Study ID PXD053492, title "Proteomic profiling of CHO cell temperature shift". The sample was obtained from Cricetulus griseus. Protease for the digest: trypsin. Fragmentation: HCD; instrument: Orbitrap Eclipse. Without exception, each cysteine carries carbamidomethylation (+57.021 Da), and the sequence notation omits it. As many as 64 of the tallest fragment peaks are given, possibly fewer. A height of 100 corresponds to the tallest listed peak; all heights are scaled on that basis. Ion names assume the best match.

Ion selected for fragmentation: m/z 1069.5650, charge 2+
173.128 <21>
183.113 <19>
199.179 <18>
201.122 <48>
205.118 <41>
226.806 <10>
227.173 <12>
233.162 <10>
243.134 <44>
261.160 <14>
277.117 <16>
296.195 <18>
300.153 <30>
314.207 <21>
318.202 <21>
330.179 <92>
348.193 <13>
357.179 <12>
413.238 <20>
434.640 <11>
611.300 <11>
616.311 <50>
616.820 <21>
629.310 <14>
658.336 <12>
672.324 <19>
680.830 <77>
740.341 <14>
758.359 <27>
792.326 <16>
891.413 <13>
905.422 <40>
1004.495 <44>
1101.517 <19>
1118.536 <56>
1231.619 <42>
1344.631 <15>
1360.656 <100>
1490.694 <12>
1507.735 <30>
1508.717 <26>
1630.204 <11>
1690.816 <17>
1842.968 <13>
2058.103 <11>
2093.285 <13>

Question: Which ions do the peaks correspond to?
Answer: 1360.66 -> b12; 330.18 -> internal FLS-H2O; 1118.54 -> b10; 201.12 -> internal LS; 243.13 -> b2; 1004.50 -> b9; 1231.62 -> b11; 205.12 -> y2; 905.42 -> b8; 300.15 -> b3; 1507.74 -> b13; 758.36 -> b7; 314.21 -> internal LSL; 318.20 -> y3; 173.13 -> internal LS-CO; 413.24 -> b4; 183.11 -> internal LS-H2O; 1101.52 -> b10-NH3; 296.20 -> internal LSL-H2O; 199.18 -> internal LI-CO; 1690.82 -> b15-NH3; 277.12 -> internal EF; 261.16 -> internal FL; 629.31 -> b6; 740.34 -> b7-H2O; 348.19 -> internal FLS; 1490.69 -> b13-NH3; 227.17 -> internal LI; 357.18 -> internal NLE; 611.30 -> b6-H2O

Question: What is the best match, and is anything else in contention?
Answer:
#1 IEGLTDEFVNLEFLSLISV, 99%

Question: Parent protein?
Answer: Acidic leucine-rich nuclear phosphoprotein 32 family member (Anp32b, A0A8C2LFU1), residues 34 to 52 (other genes whose proteins hold it: 1).

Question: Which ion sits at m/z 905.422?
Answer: Ion b8 is the peak at m/z 905.422: the first 8 residues (IEGLTDEF), charge 1+.

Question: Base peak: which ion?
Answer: You are looking at b12 at m/z 1360.656, which corresponds to the first 12 residues (IEGLTDEFVNLE), charge 1+.